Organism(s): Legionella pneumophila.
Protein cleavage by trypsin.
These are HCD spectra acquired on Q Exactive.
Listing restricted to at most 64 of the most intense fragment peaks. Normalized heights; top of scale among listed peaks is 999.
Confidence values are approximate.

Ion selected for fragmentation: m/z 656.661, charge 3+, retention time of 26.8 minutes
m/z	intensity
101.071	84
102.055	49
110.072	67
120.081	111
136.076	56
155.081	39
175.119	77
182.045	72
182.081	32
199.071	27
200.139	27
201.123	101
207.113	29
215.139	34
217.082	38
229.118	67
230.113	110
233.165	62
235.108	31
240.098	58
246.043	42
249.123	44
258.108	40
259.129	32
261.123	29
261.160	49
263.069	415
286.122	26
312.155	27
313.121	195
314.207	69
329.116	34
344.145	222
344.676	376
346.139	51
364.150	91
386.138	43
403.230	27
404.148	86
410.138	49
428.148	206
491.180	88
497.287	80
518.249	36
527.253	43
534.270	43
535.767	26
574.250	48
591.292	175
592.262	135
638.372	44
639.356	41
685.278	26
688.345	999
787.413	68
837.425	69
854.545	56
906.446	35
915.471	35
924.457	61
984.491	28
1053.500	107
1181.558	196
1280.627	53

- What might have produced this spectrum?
  FLVHPDQSEQVPGMVER - high

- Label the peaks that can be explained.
  y6 (688.345) | y6^2+ (344.676) | b10 (1181.558) | y5 (591.292) | Imm-F (120.081) | internal EQ-CO (230.113) | b9 (1053.500) | internal VE-CO (201.123) | Imm-Q (101.071) | b4 (497.287) | y1 (175.119) | b7 (837.425) | y7 (787.413) | Imm-H (110.072) | internal VE (229.118) | a2 (233.165) | b8 (924.457) | internal EQ-H2O (240.098) | b11 (1280.627) | Imm-E (102.055) | b2 (261.160) | b9^2+ (527.253) | y4 (534.270) | internal EQ (258.108) | internal PG (155.081) | internal SE (217.082) | b9-H2O^2+ (518.249) | b8-H2O (906.446) | y8 (915.471) | y4-NH3^2+ (259.129) | p^2+ (984.491) | internal SE-H2O (199.071) | y3 (403.230) | internal PGM (286.122) | internal PDQSEQ (685.278)

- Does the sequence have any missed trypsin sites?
  None present.

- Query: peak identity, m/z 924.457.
  Ion: b8. m/z: 924.457. Corresponds to the first 8 residues (FLVHPDQS), charge 1+.

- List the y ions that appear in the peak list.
  y1, y3, y4, y5, y6, y7 and y8.

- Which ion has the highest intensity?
  That peak, m/z 688.345, is y6: the last 6 residues (PGMVER), charge 1+.